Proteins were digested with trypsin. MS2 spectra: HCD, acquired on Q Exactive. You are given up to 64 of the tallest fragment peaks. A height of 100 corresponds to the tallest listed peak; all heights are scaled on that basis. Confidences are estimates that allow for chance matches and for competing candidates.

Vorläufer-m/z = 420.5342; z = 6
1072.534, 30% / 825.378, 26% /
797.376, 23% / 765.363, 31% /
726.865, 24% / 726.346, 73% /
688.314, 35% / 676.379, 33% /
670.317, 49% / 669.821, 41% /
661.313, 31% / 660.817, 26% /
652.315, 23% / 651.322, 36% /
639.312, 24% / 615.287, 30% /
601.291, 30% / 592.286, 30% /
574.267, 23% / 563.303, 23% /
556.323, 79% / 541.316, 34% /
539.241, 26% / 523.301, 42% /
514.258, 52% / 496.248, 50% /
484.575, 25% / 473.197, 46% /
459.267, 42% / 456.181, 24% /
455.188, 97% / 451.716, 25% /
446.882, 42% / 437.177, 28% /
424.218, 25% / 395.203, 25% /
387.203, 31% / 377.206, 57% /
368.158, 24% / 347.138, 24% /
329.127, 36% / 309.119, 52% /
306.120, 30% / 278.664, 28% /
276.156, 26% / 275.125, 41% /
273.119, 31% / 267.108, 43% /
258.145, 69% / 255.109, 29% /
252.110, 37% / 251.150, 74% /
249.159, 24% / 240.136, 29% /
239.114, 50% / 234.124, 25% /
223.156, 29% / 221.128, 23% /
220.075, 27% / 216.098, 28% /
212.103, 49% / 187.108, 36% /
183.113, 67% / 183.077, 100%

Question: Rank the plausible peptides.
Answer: EAGNTFTC[Carbamidomethyl]SVLHEGLHNHHTEK
Probability correct: 99%

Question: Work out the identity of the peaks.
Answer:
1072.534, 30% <y9> / 825.378, 26% <none> /
797.376, 23% <none> / 765.363, 31% <y6> /
726.865, 24% <none> / 726.346, 73% <none> /
688.314, 35% <none> / 676.379, 33% <none> /
670.317, 49% <y11^2+i> / 669.821, 41% <y11^2> /
661.313, 31% <y11-NH3^2> / 660.817, 26% <y11-H2O^2> /
652.315, 23% <none> / 651.322, 36% <y5> /
639.312, 24% <none> / 615.287, 30% <none> /
601.291, 30% <y10^2> / 592.286, 30% <y10-H2O^2> /
574.267, 23% <none> / 563.303, 23% <none> /
556.323, 79% <none> / 541.316, 34% <none> /
539.241, 26% <none> / 523.301, 42% <none> /
514.258, 52% <y4> / 496.248, 50% <y4-H2O> /
484.575, 25% <y12^3> / 473.197, 46% <b5> /
459.267, 42% <none> / 456.181, 24% <none> /
455.188, 97% <b5-H2O> / 451.716, 25% <y7^2> /
446.882, 42% <y11^3> / 437.177, 28% <none> /
424.218, 25% <none> / 395.203, 25% <none> /
387.203, 31% <none> / 377.206, 57% <y3> /
368.158, 24% <internal HTE> / 347.138, 24% <internal C[Carbamidomethyl]SV> /
329.127, 36% <internal C[Carbamidomethyl]SV-H2O> / 309.119, 52% <none> /
306.120, 30% <none> / 278.664, 28% <none> /
276.156, 26% <y2> / 275.125, 41% <none> /
273.119, 31% <internal GNT> / 267.108, 43% <none> /
258.145, 69% <y2-H2O> / 255.109, 29% <internal GNT-H2O> /
252.110, 37% <none> / 251.150, 74% <none> /
249.159, 24% <none> / 240.136, 29% <none> /
239.114, 50% <none> / 234.124, 25% <none> /
223.156, 29% <none> / 221.128, 23% <none> /
220.075, 27% <none> / 216.098, 28% <none> /
212.103, 49% <none> / 187.108, 36% <none> /
183.113, 67% <none> / 183.077, 100% <b2-H2O>

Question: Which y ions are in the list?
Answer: y2, y3, y4, y5, y6, y7, y9, y10, y11 and y12.

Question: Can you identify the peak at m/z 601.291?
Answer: Ion: y10^2. m/z: 601.291. Corresponds to the last 10 residues (EGLHNHHTEK), charge 2+.

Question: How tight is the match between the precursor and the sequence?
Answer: Taking 420.5315 as the calculated m/z, the error equals +6.4 ppm.

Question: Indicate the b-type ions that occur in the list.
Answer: b5.